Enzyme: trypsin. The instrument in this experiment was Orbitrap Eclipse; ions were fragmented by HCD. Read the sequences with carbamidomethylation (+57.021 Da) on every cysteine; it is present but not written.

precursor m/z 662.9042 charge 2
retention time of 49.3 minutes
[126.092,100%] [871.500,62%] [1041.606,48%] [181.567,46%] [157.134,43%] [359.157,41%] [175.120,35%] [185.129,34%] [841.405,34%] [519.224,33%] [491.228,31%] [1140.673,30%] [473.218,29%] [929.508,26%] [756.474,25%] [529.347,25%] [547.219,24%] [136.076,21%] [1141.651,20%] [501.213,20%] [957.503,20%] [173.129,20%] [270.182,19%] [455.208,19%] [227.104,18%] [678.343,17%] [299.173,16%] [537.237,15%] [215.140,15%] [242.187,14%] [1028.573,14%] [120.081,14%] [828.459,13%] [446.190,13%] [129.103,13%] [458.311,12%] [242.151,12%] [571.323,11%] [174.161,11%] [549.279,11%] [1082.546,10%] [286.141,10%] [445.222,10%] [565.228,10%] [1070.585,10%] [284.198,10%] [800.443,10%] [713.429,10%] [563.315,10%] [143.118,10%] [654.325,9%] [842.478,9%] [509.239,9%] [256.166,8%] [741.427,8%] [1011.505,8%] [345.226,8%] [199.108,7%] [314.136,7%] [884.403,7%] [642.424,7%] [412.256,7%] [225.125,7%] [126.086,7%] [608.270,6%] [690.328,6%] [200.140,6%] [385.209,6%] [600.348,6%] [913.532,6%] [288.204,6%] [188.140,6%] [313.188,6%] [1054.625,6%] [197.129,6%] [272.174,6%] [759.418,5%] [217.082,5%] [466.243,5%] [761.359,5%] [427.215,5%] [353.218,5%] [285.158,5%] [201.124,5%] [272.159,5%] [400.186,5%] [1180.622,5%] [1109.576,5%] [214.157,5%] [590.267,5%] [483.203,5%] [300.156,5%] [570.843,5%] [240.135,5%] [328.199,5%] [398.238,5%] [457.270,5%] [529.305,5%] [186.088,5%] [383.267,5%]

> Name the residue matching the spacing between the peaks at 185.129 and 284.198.
Gap: 99.069 | Match: valine (V) | Residue mass: 99.068

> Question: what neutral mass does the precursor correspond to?
That works out to 1323.794 Da: (m/z − 1.00728) × 2.

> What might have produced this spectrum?
AIVK[Acetyl]DNIALK[Acetyl]R (confidence 0.90)

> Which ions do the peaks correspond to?
175.120 y1 +R, 345.226 y2 +K[Acetyl], 458.311 y3 +L, 529.347 y4 +A, 756.474 y6 +NI, 871.500 y7 +D, 1041.606 y8 +K[Acetyl], 1140.673 y9 +V, 570.843 y9(2+), 185.129 b2 +AI, 284.198 b3 +V, 328.199 y2-17, 157.134 a2, 299.173 int(NIA), 383.267 int(IVK[Acetyl]), 385.209 int(VK[Acetyl]D), 400.186 int(K[Acetyl]DN), 412.256 int(NIAL), 126.092 imm. K(ac)-17, 143.118 imm. K(ac)